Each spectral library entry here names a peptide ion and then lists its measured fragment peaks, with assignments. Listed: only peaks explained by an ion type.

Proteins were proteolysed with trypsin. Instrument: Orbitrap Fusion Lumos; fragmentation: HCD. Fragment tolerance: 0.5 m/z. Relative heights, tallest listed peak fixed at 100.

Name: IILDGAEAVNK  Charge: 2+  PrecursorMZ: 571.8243
199.21  81% "a2"
227.20  40% "b2"
261.14  14% "y2"
340.16  19% "b3"
431.29  14% "y4"
562.95  100% "precursor-H2O++"
631.36  8% "y6"
688.44  79% "y7"
689.39  15% "y7 isotope"
783.39  24% "b8"
803.39  50% "y8"
804.37  16% "y8 isotope"
882.57  12% "b9"
916.56  73% "y9"
1029.51  13% "y10"
Chance of being right: 99%

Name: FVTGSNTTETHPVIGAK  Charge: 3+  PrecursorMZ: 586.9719
201.11  16% "y2-NH3"
218.23  13% "y2"
219.14  100% "a2"
229.14  9% "b2-H2O"
247.16  22% "b2"
275.20  28% "y3"
388.32  12% "y4"
470.28  9% "y5-NH3"
487.35  14% "y5"
577.46  24% "y11++"
584.45  58% "y6"
634.49  20% "y12++"
706.55  34% "y14++"
721.52  19% "y7"
756.82  37% "y15++"
806.74  10% "y16++ or b16++"
822.55  31% "y8"
951.56  20% "y9"
952.47  11% "y9 isotope"
1052.59  34% "y10"
1053.57  22% "y10 isotope"
1153.66  18% "y11"
1154.59  10% "y11 isotope"
Chance of being right: 99%

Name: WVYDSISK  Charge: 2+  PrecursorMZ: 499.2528
216.18  3% "y2-H2O"
234.20  19% "y2"
258.16  62% "a2"
269.16  9% "b2-NH3"
286.20  10% "b2"
347.27  5% "y3"
434.30  19% "y4"
435.30  6% "y4 isotope"
531.34  2% "y5-H2O"
549.33  20% "y5"
550.32  7% "y5 isotope"
694.42  5% "y6-H2O"
712.45  100% "y6"
713.40  38% "y6 isotope"
811.47  43% "y7"
812.48  19% "y7 isotope"
Chance of being right: 99%

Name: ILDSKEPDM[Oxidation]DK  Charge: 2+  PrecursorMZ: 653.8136
227.24  20% "b2"
342.11  19% "b3"
409.14  18% "y3"
429.24  18% "b4"
524.42  24% "y4"
557.29  30% "b5"
597.36  42% "y10++"
621.51  79% "y5"
644.60  100% "precursor-H2O++"
668.35  19% "b6-H2O"
686.36  23% "b6"
687.45  13% "b6 isotope"
750.40  18% "y6"
965.40  17% "y8"
1080.55  50% "y9"
1081.53  25% "y9 isotope"
Chance of being right: 99%